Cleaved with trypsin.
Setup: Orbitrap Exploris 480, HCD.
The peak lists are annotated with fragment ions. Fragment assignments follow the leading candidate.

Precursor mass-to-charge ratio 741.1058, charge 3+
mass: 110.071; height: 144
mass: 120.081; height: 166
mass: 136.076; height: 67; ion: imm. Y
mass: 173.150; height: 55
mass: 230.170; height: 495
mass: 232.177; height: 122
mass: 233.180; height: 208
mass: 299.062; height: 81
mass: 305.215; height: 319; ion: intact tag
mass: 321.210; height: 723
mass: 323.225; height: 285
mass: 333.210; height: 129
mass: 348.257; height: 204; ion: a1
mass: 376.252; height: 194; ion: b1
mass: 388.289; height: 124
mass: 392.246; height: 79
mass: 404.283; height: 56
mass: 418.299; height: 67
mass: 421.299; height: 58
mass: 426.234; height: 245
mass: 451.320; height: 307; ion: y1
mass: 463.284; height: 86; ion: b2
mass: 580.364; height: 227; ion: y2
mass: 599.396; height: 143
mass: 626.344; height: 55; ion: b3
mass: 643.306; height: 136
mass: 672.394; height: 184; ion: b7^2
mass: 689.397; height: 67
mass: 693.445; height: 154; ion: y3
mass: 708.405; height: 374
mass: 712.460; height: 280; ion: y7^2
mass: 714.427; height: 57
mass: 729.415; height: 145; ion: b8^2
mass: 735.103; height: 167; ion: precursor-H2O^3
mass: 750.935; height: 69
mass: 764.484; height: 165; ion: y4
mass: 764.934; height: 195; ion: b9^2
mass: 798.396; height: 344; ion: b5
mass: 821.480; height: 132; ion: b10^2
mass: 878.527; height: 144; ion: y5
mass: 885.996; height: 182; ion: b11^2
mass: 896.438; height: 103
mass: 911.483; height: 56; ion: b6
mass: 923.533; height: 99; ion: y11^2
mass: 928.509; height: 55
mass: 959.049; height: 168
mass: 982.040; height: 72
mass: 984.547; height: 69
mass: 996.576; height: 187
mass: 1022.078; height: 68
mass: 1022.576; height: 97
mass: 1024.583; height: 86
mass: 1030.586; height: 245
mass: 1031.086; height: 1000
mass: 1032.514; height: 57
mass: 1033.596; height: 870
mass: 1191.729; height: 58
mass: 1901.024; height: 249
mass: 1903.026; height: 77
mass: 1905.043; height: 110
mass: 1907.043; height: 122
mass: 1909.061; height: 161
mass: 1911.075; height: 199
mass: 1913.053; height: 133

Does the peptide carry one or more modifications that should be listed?
Yes, the following: a TMTpro tag on the N-terminus, a TMTpro tag on K7 and a TMTpro tag on K12.

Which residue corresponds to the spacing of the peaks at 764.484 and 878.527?
The separation is 114.043, consistent with asparagine (N) at residue mass 114.043.

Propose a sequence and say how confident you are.
[TMTpro]-ASYGDLK[TMTpro]NAIEK[TMTpro]
Conf.: 99%

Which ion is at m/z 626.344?
m/z: 626.344 | Ion: b3 | Description: the first 3 residues (ASY), charge 1+